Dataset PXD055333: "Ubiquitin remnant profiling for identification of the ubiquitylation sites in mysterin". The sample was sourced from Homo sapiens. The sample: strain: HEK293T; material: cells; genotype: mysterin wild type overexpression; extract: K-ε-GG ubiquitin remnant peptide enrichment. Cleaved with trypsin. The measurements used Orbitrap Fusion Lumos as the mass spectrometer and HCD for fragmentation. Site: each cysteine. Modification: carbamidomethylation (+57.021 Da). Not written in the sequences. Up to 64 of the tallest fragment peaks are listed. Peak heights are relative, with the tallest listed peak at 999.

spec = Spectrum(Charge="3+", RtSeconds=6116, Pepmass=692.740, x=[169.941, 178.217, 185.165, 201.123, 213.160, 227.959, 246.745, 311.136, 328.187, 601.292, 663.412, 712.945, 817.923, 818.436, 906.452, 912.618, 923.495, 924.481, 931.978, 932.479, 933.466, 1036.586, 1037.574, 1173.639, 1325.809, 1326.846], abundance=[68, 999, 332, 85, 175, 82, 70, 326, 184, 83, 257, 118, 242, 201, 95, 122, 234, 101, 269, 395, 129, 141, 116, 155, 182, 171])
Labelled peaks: 912.618 y7; 1325.809 y12; 663.412 y12++; 712.945 y13++; 311.136 b3
Best hit: [-17.0265]-QAQIEVVPSASALIIKALK[+114.0429] (0.35) or [-17.0265]-QAQIEVVPSASALIIK[+114.0429]ALK (0.20)
The site of the modification is ambiguous.
Precursor neutral mass: 2075.198 Da